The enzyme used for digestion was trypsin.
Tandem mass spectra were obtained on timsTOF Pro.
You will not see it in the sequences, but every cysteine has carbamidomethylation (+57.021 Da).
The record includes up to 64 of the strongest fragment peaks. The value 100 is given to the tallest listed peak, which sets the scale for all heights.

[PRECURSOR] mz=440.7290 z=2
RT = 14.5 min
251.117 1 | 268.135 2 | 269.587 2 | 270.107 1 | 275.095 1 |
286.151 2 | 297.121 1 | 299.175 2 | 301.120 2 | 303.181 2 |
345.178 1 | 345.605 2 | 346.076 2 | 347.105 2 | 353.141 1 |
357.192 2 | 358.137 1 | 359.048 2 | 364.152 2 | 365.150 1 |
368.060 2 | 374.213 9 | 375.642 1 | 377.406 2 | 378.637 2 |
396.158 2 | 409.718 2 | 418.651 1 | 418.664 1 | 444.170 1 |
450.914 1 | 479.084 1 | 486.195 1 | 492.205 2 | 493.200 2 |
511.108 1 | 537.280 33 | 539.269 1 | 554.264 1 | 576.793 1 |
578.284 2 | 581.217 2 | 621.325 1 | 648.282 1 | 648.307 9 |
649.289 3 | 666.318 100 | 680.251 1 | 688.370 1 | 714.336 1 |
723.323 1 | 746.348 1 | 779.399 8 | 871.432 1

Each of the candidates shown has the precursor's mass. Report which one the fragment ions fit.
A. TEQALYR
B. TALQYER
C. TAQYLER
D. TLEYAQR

D: TLEYAQR. Per candidate, the matched b and y ions number 1 for A, 1 for B, 1 for C and 6 for D.

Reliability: 99%
Explained peaks: y2-NH3 286.151 | y2 303.181 | y3-NH3 357.192 | internal EYA 364.152 | y3 374.213 | internal EYAQ 492.205 | y4 537.280 | b5 578.284 | y5-H2O 648.307 | y5-NH3 649.289 | y5 666.318 | y6 779.399